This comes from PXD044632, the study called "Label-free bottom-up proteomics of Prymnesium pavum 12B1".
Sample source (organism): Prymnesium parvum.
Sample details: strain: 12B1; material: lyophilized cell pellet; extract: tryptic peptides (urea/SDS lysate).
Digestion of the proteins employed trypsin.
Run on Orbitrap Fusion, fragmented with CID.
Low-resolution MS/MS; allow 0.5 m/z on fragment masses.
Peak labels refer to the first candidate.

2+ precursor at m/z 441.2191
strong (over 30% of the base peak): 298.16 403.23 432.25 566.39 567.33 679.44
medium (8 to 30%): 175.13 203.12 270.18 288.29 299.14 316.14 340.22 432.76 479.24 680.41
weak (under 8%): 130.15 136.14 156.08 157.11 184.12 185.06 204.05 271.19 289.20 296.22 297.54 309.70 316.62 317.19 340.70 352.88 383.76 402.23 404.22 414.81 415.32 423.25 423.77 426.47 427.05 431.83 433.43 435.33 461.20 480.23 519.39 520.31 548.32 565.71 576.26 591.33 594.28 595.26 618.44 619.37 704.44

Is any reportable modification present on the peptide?
No.

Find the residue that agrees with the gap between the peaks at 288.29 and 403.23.
The difference is 114.94, which corresponds to aspartate (D), residue mass 115.03.

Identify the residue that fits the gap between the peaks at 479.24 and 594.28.
Taking the difference yields 115.04, in agreement with aspartate (D), residue mass 115.03.

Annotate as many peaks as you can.
288.29: y_2 +LR
403.23: y_3 +D
566.39: y_4 +Y
679.44: y_5 +L
340.22: y_5^2
203.12: b_2 +DS
316.14: b_3 +L
479.24: b_4 +Y
594.28: b_5 +D
270.18: y_2-H2O
298.16: b_3-H2O
461.20: b_4-H2O
175.13: y_1 or a_2
432.25: prec-H2O^2
404.22: y_3 13C
480.23: b_4 13C
567.33: y_4 13C
595.26: b_5 13C
680.41: y_5 13C

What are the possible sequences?
- DSLYDLR | 0.99